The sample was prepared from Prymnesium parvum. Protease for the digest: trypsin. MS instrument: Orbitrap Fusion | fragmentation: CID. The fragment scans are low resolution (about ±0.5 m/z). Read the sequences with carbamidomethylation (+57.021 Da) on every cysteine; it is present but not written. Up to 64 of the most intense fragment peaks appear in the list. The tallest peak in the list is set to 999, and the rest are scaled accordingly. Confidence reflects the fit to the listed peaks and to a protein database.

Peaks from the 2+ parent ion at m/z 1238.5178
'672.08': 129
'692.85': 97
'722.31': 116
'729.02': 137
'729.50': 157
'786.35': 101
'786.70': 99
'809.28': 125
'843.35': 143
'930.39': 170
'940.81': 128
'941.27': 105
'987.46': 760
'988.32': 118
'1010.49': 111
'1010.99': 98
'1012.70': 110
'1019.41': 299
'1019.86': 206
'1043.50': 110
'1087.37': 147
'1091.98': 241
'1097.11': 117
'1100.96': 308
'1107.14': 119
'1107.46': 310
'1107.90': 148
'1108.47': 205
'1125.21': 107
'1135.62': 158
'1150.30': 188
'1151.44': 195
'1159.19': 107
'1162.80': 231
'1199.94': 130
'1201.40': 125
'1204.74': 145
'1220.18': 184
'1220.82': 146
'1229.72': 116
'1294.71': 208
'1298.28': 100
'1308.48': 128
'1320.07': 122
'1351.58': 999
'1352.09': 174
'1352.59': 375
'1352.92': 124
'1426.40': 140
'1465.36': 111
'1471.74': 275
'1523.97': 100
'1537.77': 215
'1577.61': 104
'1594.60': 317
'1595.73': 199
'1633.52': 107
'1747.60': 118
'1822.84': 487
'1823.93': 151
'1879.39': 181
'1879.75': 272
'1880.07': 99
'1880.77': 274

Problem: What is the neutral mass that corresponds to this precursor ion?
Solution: 2475.021 Da = 2 × (m/z − 1.00728).

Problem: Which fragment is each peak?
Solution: 672.08 y6; 729.50 y7 +G; 786.35 y8 +G; 843.35 y9 +G; 930.39 y10 +S; 987.46 y11 +G; 1150.30 y12 +Y; 1294.71 y14 +GS; 1351.58 y15 +G; 1537.77 y16 +W; 1594.60 y17 +G; 1822.84 y19 +PM; 1879.75 y20 +G; 1019.41 y22(2+) +GT; 1100.96 y23(2+) +Y; 1633.52 b17; 1747.60 b19 +GG; 1577.61 y17-NH3; 1107.46 b11-H2O; 1308.48 b14-H2O; 1471.74 b15-H2O; 1229.72 precursor-H2O(2+); 988.32 y11 M+1; 1595.73 y17 M+1; 1823.93 y19 M+1

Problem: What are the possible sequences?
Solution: GFAYGTGPMGWGGSYGSGGGYGYGGR - 99%